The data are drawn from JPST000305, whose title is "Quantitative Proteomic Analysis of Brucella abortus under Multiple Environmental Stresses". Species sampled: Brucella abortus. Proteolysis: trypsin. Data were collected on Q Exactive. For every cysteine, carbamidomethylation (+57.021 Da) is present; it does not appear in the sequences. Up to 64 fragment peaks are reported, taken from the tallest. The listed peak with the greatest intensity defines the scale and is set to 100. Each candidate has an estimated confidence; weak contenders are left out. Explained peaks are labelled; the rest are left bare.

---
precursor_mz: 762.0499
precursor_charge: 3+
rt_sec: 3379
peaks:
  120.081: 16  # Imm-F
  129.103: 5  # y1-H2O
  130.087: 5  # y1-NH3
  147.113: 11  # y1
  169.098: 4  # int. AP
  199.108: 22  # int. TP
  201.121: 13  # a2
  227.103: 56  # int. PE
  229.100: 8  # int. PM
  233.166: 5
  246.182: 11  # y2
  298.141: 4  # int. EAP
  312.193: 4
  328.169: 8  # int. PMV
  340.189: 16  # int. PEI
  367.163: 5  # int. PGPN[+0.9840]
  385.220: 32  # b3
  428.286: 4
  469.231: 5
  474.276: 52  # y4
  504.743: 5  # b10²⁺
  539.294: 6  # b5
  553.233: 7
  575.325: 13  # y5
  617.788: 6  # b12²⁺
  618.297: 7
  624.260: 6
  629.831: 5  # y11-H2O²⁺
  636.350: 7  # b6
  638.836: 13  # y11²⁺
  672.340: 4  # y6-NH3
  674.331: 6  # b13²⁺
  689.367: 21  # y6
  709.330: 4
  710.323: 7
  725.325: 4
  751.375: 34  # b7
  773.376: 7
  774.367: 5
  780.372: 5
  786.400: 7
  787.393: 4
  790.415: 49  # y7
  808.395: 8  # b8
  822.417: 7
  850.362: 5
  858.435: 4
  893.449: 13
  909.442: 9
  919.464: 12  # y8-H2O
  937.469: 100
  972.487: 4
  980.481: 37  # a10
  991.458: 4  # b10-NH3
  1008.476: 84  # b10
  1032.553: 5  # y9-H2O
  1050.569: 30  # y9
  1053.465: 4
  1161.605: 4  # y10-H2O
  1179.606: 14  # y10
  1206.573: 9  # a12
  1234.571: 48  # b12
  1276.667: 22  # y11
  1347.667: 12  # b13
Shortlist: {"DLRPGPN[+0.9840]GEAPEIFTNTPMVK": "99%"}
Elemental formula: C100H158N26O33S | Precursor error: +3.2 ppm | Bond coverage: 15 of 20 | Protein: NADH-quinone oxidoreductase (nuoG, Q57DU5) | Protein's organism: Brucella abortus | Precursor neutral mass: 2283.128 Da | Residues the ladder does not order: D1-R3, P4-G5, E9-A10, P18-M19